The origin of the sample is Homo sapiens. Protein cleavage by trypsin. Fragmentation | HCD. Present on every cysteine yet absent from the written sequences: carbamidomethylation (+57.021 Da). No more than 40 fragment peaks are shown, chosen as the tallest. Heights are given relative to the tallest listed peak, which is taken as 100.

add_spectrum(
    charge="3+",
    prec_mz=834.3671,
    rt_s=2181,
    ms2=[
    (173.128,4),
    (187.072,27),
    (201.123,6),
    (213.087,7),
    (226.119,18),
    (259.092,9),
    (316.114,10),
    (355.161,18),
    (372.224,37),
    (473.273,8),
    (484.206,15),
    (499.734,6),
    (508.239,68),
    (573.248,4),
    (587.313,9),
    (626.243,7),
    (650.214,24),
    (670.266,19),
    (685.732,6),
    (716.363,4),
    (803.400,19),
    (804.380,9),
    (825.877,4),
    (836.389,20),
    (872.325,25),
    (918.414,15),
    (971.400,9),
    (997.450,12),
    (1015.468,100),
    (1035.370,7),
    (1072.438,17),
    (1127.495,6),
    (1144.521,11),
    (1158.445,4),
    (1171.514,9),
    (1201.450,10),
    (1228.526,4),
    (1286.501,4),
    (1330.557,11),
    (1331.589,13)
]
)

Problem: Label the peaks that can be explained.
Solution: y3 +PQK at 372.224; y4 +T at 473.273; y5 +N at 587.313; y6 +E at 716.363; y7 +S at 803.400; y8 +D at 918.414; y9 +P at 1015.468; y9++ at 508.239; y10 +E at 1144.521; y12 +GE at 1330.557; b2 +VT at 201.123; b10 at 1072.438; b11 +V at 1171.514; b12 +G at 1228.526; y9-H2O at 997.450; y9-NH3++ at 499.734; y10-NH3 at 1127.495; a2 at 173.128; internal AD at 187.072; internal PD at 213.087; internal PQ at 226.119; internal EE at 259.092; internal EAD at 316.114; internal PQE at 355.161; internal PQEE at 484.206; internal PQEEAD at 670.266

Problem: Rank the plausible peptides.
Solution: {"VTPQEEADSDVGEEPDSENTPQK": "99%"}

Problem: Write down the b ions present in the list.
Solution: b2, b10, b11 and b12.

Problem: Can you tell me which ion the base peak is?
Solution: That peak, m/z 1015.468, is y9: the last 9 residues (PDSENTPQK), charge 1+.

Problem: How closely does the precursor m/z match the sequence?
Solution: Expected m/z 834.3648; deviation +2.8 ppm.

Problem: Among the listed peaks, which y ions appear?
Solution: y3, y4, y5, y6, y7, y8, y9, y10 and y12.